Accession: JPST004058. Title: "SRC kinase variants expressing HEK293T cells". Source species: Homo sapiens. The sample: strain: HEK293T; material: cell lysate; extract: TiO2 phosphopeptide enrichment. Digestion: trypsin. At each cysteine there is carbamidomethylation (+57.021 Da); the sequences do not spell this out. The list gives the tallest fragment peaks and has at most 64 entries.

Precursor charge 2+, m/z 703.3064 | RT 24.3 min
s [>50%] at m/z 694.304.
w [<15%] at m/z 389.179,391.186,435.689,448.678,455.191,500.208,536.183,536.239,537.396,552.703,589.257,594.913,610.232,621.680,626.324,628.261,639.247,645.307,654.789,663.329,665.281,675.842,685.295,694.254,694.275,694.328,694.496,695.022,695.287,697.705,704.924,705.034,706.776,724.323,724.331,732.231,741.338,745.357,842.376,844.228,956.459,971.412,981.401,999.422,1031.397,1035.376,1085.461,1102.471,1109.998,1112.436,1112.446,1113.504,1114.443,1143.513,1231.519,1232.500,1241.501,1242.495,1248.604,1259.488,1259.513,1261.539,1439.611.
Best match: EVY[+79.9663]RLEEMEK (99%)
Precursor error: -1.0 ppm
Matched intensity: 46%
Backbone bonds with an ion: 6 of 9
Source protein: Cap-specific mRNA (nucleoside-2'-O-)-methyltransferase 1 (CMTR1, Q8N1G2)
Position in protein: 705-714
Organism: Homo sapiens
Measured neutral mass: 1404.598 Da
Order not shown by the fragments: E1-V2, Y3-R4, M8-E9
Fragment matches:
- 536.24: y4
- 665.28: y5
- 589.26: y8 2+
- 628.26: b4
- 741.34: b5
- 435.69: b6 2+
- 999.42: b7
- 500.21: b7 2+
- 1259.51: b9
- 389.18: y3-H2O
- 610.23: b4-H2O
- 981.40: b7-H2O
- 1112.45: b8-H2O
- 1241.50: b9-H2O
- 1242.50: b9-NH3
- 1231.52: a9
- 694.30: p-H2O 2+